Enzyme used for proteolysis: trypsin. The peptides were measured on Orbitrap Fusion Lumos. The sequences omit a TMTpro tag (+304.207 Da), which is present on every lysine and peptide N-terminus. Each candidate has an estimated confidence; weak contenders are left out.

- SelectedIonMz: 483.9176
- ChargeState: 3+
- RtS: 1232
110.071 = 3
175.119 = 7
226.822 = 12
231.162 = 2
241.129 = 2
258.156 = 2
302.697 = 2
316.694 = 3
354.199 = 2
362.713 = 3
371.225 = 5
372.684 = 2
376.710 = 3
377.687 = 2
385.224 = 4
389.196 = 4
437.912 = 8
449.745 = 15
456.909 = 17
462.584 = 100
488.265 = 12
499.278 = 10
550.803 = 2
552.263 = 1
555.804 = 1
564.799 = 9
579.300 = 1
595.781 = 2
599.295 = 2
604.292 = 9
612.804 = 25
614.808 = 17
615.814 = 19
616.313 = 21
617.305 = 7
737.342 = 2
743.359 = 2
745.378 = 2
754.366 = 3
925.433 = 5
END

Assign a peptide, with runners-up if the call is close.
RGNHEVMM[Oxidation]R
Match probability: 90%
Could also be: RGNHEVM[Oxidation]MR (5%)
The peaks do not settle the modification site.

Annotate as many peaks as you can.
175.119 is y1; 552.263 is y4; 231.162 is b1++; 316.694 is b3++; 385.224 is b4++; 449.745 is b5++; 499.278 is b6++; 564.799 is b7++; 258.156 is y2-CH4SO; 389.196 is y3-CH4SO; 488.265 is y4-CH4SO; 617.305 is y5-CH4SO; 754.366 is y6-CH4SO; 925.433 is y8-CH4SO; 376.710 is b4-NH3++; 462.584 is p-CH4SO+++; 110.071 is imm. H

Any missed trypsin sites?
1 (after R1).

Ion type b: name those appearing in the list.
b1, b3, b4, b5, b6 and b7.

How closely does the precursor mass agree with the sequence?
The calculated m/z comes out at 483.9173, for an error of +0.6 ppm.

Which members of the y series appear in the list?
y1 and y4.